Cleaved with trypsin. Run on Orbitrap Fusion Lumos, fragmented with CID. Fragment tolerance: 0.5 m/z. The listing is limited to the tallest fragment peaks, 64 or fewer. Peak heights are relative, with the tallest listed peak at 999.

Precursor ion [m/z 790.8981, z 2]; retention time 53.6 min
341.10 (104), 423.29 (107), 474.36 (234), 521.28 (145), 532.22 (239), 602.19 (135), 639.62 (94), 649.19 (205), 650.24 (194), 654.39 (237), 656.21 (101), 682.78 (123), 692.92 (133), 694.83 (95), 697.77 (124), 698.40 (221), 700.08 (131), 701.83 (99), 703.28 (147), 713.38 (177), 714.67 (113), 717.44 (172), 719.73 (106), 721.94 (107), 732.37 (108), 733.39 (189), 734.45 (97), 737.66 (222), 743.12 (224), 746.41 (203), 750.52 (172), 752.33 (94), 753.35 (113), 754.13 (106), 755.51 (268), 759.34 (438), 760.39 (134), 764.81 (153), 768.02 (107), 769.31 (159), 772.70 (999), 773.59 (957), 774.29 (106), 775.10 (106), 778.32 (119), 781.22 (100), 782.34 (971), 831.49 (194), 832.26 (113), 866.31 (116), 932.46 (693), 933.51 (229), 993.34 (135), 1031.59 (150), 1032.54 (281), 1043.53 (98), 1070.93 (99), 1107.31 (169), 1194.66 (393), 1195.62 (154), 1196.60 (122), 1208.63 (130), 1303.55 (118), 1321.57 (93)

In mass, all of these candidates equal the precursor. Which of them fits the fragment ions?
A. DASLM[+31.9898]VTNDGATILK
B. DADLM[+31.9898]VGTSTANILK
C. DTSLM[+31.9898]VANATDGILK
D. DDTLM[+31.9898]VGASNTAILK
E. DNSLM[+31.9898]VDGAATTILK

A, which is DASLM[+31.9898]VTNDGATILK. b and y ions matched: 15 for A, 6 for B, 8 for C, 4 for D and 7 for E.

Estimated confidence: strong, 90%
Explained peaks: 782.34 -> prec-18^2+; 932.46 -> y9; 1194.66 -> y11; 532.22 -> b5-18; 654.39 -> y12^2+; 474.36 -> y4; 933.51 -> y9 isotope; 649.19 -> b6; 831.49 -> y8; 733.39 -> y14^2+; 717.44 -> y7; 1195.62 -> y11 isotope; 1031.59 -> y10; 1208.63 -> b12; 1303.55 -> b13-18; 732.37 -> b7-18; 1321.57 -> b13